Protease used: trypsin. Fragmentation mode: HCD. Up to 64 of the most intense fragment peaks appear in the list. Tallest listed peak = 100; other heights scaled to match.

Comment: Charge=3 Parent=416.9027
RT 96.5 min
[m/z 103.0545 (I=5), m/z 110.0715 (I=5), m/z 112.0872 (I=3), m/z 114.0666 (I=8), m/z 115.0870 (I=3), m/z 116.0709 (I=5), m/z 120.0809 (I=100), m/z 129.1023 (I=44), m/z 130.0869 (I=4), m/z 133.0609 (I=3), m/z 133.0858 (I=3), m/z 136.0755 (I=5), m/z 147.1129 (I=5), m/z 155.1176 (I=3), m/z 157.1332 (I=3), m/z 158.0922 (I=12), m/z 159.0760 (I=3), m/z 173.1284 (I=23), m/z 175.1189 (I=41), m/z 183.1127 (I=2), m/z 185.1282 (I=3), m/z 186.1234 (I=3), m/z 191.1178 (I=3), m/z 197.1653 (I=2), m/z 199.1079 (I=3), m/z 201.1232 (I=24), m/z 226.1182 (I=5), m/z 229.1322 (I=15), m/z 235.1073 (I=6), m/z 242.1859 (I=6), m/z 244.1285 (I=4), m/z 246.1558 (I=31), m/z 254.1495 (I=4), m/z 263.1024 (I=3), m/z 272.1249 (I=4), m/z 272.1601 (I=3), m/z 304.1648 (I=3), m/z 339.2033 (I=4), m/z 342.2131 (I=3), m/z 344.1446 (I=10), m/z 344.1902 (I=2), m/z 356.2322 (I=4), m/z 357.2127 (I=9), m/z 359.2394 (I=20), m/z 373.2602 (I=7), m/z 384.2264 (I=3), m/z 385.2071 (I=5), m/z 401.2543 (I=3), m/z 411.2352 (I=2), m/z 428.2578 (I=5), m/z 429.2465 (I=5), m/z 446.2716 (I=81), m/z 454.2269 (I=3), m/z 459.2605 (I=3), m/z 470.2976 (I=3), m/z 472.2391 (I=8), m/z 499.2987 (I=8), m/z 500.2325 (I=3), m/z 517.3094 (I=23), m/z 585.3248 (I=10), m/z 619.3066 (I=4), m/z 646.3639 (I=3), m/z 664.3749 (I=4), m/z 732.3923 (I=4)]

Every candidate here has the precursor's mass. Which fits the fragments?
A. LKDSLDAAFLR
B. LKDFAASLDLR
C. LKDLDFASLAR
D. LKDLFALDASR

C
Match counts for b and y ions: 3 for A, 4 for B, 11 for C and 5 for D.

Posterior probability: 98%
Fragment ions: 112.0872 (Imm-R-NH3), 120.0809 (Imm-F), 157.1332 (int(LA-CO)), 158.0922 (y1-NH3), 159.0760 (int(AS)), 173.1284 (int(SL-CO)), 175.1189 (y1), 183.1127 (int(SL-H2O)), 185.1282 (int(LA)), 201.1232 (int(SL)), 229.1322 (y2-NH3), 235.1073 (int(DF-CO)), 242.1859 (b2), 244.1285 (int(KD)), 246.1558 (y2), 254.1495 (int(ASL-H2O)), 263.1024 (int(DF)), 272.1601 (int(ASL)), 339.2033 (b3-H2O), 342.2131 (y3-NH3), 344.1446 (int(DLD)), 357.2127 (b3), 359.2394 (y3), 428.2578 (y4-H2O), 429.2465 (y4-NH3), 446.2716 (y4), 470.2976 (b4), 472.2391 (int(KDLD)), 499.2987 (y5-H2O), 517.3094 (y5), 585.3248 (b5), 646.3639 (y6-H2O), 664.3749 (y6), 732.3923 (b6)